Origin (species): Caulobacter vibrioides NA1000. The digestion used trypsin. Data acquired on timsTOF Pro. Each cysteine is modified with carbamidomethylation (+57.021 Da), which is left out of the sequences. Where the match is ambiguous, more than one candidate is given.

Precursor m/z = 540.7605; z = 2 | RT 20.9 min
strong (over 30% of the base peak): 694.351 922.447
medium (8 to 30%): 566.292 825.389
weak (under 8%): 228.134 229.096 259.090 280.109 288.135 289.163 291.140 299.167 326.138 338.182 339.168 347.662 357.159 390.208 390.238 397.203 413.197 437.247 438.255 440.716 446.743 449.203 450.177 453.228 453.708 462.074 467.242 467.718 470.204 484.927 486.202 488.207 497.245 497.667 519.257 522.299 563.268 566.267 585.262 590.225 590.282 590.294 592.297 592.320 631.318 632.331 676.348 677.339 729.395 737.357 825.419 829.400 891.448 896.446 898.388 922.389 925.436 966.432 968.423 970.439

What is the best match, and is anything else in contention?
SAPMQEVYR (confidence 99%)

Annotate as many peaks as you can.
a3: 228.134
y2: 338.182
y5-NH3++: 339.168
internal PMQ: 357.159
y6++: 413.197
y3: 437.247
internal PMQE: 486.202
y8++: 497.245
y4: 566.292
y5-H2O: 676.348
y5: 694.351
y6: 825.389
y7: 922.447